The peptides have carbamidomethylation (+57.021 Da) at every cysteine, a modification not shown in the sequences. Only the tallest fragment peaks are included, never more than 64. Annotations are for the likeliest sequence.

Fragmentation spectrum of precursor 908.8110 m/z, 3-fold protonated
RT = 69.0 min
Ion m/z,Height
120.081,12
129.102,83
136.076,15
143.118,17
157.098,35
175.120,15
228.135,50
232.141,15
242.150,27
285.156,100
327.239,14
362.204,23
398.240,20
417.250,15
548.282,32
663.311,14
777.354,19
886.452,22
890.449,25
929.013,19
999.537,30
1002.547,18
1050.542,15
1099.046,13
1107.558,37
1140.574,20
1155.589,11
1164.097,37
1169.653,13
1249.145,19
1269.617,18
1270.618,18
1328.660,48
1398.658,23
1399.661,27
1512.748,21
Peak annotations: 120.08 imm(F); 129.10 a1; 157.10 b1; 228.14 b2; 242.15 AGI internal; 285.16 b3; 362.20 y3; 398.24 b4; 548.28 y4; 663.31 y5; 777.35 y6; 1050.54 y17++; 1099.05 y18-NH3++; 1107.56 y18++; 1155.59 y19-NH3++; 1164.10 y19++; 1249.15 y21++; 1328.66 y11
Peptide: (carb)-LAGIINFQRPKDPNNLLNDWSQK (confidence 99%)
Mods: carbamylation on the N-terminus
Calculated monoisotopic mass: 2723.4143 Da
Cleavages seen: 11 of 22
Source protein: 26S proteasome non-ATPase regulatory subunit 12 (PSMD12, O00232)
Position in protein: 409-431
Protein's organism: Homo sapiens

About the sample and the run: Derived from Homo sapiens. Sample conditions: clinical group: histologically normal; time: adult; material: natural killer cells; extract: basic reversed-phase peptide fractionation; method: basic reversed-phase fractionation, LTQ Orbitrap Elite; fraction: 08. Enzyme used for proteolysis: trypsin. Ions fragmented via HCD.